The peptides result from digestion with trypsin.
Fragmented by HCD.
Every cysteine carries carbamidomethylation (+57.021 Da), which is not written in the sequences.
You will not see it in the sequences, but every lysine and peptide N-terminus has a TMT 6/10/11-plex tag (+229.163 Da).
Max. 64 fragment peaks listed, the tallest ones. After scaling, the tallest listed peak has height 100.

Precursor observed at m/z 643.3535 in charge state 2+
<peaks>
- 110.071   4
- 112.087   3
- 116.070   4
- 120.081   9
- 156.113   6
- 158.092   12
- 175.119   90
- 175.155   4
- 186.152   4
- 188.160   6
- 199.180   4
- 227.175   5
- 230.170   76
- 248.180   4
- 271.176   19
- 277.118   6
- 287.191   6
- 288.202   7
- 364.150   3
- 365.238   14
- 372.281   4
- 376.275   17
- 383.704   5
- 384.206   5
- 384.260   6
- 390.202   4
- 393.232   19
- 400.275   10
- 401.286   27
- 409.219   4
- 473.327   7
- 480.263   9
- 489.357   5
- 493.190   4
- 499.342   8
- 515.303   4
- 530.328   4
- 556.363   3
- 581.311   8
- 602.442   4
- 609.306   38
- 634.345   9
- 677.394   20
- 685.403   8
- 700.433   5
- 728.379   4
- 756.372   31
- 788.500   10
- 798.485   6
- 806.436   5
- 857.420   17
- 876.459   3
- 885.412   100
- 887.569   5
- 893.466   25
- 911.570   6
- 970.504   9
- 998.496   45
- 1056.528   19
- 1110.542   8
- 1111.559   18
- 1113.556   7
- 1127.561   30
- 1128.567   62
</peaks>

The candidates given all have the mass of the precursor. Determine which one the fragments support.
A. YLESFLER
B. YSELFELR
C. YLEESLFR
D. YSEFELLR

Answer: D (YSEFELLR). Matched fragment ions of the b and y series: 3 for A, 9 for B, 3 for C and 13 for D.

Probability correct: 99%
Labelled peaks: 112.087 -> imm(R-NH3); 120.081 -> imm(F); 158.092 -> y1-NH3; 175.119 -> y1; 199.180 -> LL-CO internal; 227.175 -> LL internal; 230.170 -> tag ion; 271.176 -> y2-NH3; 277.118 -> EF internal; 288.202 -> y2; 364.150 -> SEF internal; 365.238 -> a1; 384.260 -> y3-NH3; 390.202 -> FEL internal; 393.232 -> b1; 401.286 -> y3; 480.263 -> b2; 493.190 -> SEFE internal; 530.328 -> y4; 581.311 -> a3; 609.306 -> b3; 634.345 -> parent-H2O 2+; 677.394 -> y5; 728.379 -> a4; 756.372 -> b4; 806.436 -> y6; 857.420 -> a5; 885.412 -> b5; 893.466 -> y7; 970.504 -> a6; 998.496 -> b6